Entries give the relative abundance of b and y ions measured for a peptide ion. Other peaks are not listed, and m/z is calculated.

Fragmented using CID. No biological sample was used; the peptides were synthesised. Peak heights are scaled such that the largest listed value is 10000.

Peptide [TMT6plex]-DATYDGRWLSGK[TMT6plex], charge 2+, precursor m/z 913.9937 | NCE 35
* 345.197 300 (b1)
* 376.276 800 (y1)
* 416.234 200 (b2)
* 433.297 300 (y2)
* 488.301 200 (y6^2+)
* 504.751 100 (b7^2+)
* 517.282 2600 (b3)
* 520.329 500 (y3)
* 633.413 500 (y4)
* 680.345 400 (b4)
* 697.849 200 (b10^2+)
* 706.380 100 (y10^2+)
* 741.899 10000 (y11^2+)
* 795.372 4700 (b5)
* 819.493 500 (y5)
* 1008.495 2500 (b7)
* 1032.615 4800 (y7)
* 1147.642 300 (y8)
* 1194.574 100 (b8)
* 1307.658 200 (b9)
* 1310.705 200 (y9)
* 1411.753 200 (y10)
* 1451.712 200 (b11)
* 1482.790 300 (y11)

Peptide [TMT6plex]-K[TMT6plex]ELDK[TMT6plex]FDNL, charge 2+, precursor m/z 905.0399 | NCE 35
* 472.794 100 (b4^2+)
* 587.428 600 (b1)
* 651.423 400 (b5^2+)
* 716.471 600 (b2)
* 724.958 500 (b6^2+)
* 782.471 10000 (b7^2+)
* 829.555 300 (b3)
* 839.493 3000 (b8^2+)
* 865.498 3401 (y5)
* 944.582 3701 (b4)
* 980.525 300 (y6)
* 1093.609 300 (y7)
* 1222.652 300 (y8)

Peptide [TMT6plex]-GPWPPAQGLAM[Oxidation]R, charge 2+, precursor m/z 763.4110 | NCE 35
* 287.192 2400 (b1)
* 322.154 100 (y2)
* 384.244 400 (b2)
* 393.191 200 (y3)
* 430.226 100 (y8^2+)
* 478.753 1500 (y9^2+)
* 506.276 300 (y4)
* 563.297 600 (y5)
* 570.324 10000 (b3)
* 571.792 2300 (y10^2+)
* 620.319 300 (y11^2+)
* 667.377 800 (b4)
* 691.356 2500 (y6)
* 835.466 1600 (b6)
* 859.445 1200 (y8)
* 956.498 8198 (y9)
* 963.525 1700 (b7)
* 1020.546 700 (b8)
* 1133.630 1600 (b9)
* 1142.578 200 (y10)
* 1204.668 1400 (b10)
* 1239.630 1700 (y11)
* 1351.703 1000 (b11)

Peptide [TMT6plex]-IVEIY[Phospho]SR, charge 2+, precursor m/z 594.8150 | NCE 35
* 175.119 600 (y1)
* 262.151 400 (y2)
* 343.254 6001 (b1)
* 442.323 3799 (b2)
* 505.181 1500 (y3)
* 571.365 8701 (b3)
* 618.265 5801 (y4)
* 684.449 4800 (b4)
* 747.307 500 (y5)
* 846.376 10000 (y6)
* 927.479 2600 (b5)
* 1014.511 2300 (b6)

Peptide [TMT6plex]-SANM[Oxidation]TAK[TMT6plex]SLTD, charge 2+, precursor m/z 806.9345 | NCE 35
* 589.834 5000 (b7^2+)
* 633.350 5000 (b8^2+)
* 689.892 7500 (b9^2+)
* 740.416 10000 (b10^2+)

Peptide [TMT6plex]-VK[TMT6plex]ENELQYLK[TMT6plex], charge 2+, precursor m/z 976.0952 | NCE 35
* 329.239 1400 (b1)
* 376.276 9502 (y1)
* 489.360 5601 (y2)
* 511.808 200 (y6^2+)
* 529.816 1600 (b5^2+)
* 586.358 1400 (b6^2+)
* 650.387 9199 (b7^2+)
* 652.423 8198 (y3)
* 686.497 4099 (b2)
* 731.919 8101 (b8^2+)
* 780.482 4600 (y4)
* 788.461 5601 (b9^2+)
* 811.980 9902 (y9^2+)
* 815.539 7202 (b3)
* 893.566 6201 (y5)
* 929.582 3000 (b4)
* 1022.608 1600 (y6)
* 1058.625 7598 (b5)
* 1136.651 5801 (y7)
* 1171.709 4900 (b6)
* 1265.694 3899 (y8)
* 1299.767 8301 (b7)
* 1462.831 6299 (b8)
* 1575.915 10000 (b9)
* 1622.952 3201 (y9)

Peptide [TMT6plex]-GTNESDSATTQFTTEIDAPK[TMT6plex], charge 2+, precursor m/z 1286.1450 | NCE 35
* 376.276 2100 (y1)
* 388.239 100 (b2)
* 473.328 5698 (y2)
* 502.282 500 (b3)
* 544.366 10000 (y3)
* 631.325 1300 (b4)
* 659.393 1801 (y4)
* 718.357 700 (b5)
* 772.477 1300 (y5)
* 833.384 9199 (b6)
* 901.519 800 (y6)
* 920.416 1200 (b7)
* 991.453 1801 (b8)
* 1002.567 1300 (y7)
* 1092.501 1400 (b9)
* 1103.615 1700 (y8)
* 1193.548 800 (b10)
* 1250.683 1801 (y9)
* 1321.607 2000 (b11)
* 1378.742 800 (y10)
* 1468.675 1500 (b12)
* 1479.789 1000 (y11)
* 1569.723 900 (b13)
* 1580.837 1100 (y12)
* 1651.874 400 (y13)
* 1670.771 500 (b14)
* 1738.906 3301 (y14)
* 1799.813 1400 (b15)
* 1853.933 200 (y15)
* 1912.897 1100 (b16)
* 1940.965 500 (y16)

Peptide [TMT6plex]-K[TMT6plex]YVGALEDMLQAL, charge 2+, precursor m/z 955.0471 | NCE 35
* 545.855 300 (b6^2+)
* 587.428 300 (b1)
* 610.376 500 (b7^2+)
* 667.890 6602 (b8^2+)
* 733.410 3201 (b9^2+)
* 750.491 200 (b2)
* 789.952 4600 (b10^2+)
* 819.392 200 (y7)
* 849.560 500 (b3)
* 853.981 10000 (b11^2+)
* 889.500 5801 (b12^2+)
* 906.581 300 (b4)
* 932.476 100 (y8)
* 977.618 400 (b5)
* 1090.703 400 (b6)
* 1219.745 400 (b7)
* 1334.772 500 (b8)
* 1465.812 400 (b9)
* 1578.897 600 (b10)

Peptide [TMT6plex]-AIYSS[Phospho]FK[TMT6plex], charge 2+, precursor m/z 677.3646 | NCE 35
* 301.207 2000 (b1)
* 376.276 4700 (y1)
* 389.191 100 (y4^2+)
* 414.291 3601 (b2)
* 523.344 10000 (y2)
* 527.265 500 (y6^2+)
* 577.355 3799 (b3)
* 664.387 1300 (b4)
* 690.343 500 (y3)
* 777.375 500 (y4)
* 831.385 300 (b5)
* 940.438 1400 (y5)
* 978.453 700 (b6)
* 1053.522 600 (y6)

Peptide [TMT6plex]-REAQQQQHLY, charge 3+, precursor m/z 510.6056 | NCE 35
* 182.081 200 (y1)
* 295.165 1000 (y2)
* 421.738 200 (b5^2+)
* 432.224 200 (y3)
* 485.767 700 (b6^2+)
* 549.796 4299 (b7^2+)
* 618.326 10000 (b8^2+)
* 674.868 600 (b9^2+)
* 688.341 100 (y5)
* 1098.585 100 (b7)

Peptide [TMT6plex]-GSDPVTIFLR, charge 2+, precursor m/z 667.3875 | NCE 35
* 287.192 100 (b1)
* 374.224 300 (b2)
* 435.271 200 (y3)
* 489.251 9702 (b3)
* 548.355 100 (y4)
* 649.403 200 (y5)
* 685.372 200 (b5)
* 786.419 300 (b6)
* 845.524 10000 (y7)
* 899.504 500 (b7)
* 960.551 100 (y8)
* 1046.572 400 (b8)
* 1047.583 300 (y9)
* 1159.656 500 (b9)